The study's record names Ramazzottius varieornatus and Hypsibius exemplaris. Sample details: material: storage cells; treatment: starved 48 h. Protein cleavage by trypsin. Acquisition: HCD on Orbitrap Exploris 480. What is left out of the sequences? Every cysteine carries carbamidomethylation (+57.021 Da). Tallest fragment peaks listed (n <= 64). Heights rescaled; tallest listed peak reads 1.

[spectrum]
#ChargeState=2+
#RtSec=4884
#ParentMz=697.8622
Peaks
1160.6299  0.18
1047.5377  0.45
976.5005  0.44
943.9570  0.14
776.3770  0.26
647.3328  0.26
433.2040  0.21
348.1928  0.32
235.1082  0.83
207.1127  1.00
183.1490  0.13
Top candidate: AYLASLETLDNGK (prob. 99%)
Modifications: none
Formula: C61H99N15O22
Theoretical neutral mass: 1393.7089 Da
Protein: aldehyde dehydrogenase (NAD(+)) (BV898_08672, A0A1W0WQ01)
Residues whose order the peaks leave open: A1-Y2, S5-L6, T8-L9, D10-K13
Labelled peaks:
| m/z | ion |
|---|---|
| 433.2040 | y4 |
| 647.3328 | y6 |
| 776.3770 | y7 |
| 976.5005 | y9 |
| 1047.5377 | y10 |
| 1160.6299 | y11 |
| 235.1082 | b2 |
| 348.1928 | b3 |
| 207.1127 | a2 |